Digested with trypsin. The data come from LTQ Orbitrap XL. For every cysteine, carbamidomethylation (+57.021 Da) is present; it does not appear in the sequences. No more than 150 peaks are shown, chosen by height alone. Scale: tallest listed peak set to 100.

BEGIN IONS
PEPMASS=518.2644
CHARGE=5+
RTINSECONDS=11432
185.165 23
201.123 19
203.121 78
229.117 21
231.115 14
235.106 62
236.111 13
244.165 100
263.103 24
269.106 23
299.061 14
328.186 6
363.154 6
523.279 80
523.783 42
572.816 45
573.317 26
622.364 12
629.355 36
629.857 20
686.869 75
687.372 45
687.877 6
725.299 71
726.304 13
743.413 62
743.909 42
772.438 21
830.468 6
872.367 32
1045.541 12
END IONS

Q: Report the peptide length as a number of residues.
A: 23 residues in total.

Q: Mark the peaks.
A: LD-CO internal at 201.123; MV-CO internal at 203.121; LD internal at 229.117; MV internal at 231.115; DF-CO internal at 235.106; DF-CO internal M+1 at 236.111; y2 at 244.165; DF internal at 263.103; b2 at 269.106; VLD internal at 328.186; b7²⁺ at 363.154; y9²⁺ at 523.279; y9²⁺ M+1 at 523.783; y10²⁺ at 572.816; y10²⁺ M+1 at 573.317; y5 at 622.364; y11²⁺ at 629.355; y11²⁺ M+1 at 629.857; y12²⁺ at 686.869; y12²⁺ M+1 at 687.372; y12²⁺ M+2 at 687.877; b7 at 725.299; b7 M+1 at 726.304; y13²⁺ at 743.413; y13²⁺ M+1 at 743.909; y7 at 830.468; b8 at 872.367; y9 at 1045.541

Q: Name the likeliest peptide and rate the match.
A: MHGLGNDFMVLDLVSQHAHIQPK (confidence 0.99)

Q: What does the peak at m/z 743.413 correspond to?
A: What appears at m/z 743.413 is y13²⁺, namely the last 13 residues (LDLVSQHAHIQPK), charge 2+.

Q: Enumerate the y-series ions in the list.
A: y2, y5, y7, y9, y10, y11, y12 and y13.

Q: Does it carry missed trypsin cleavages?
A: Zero missed sites.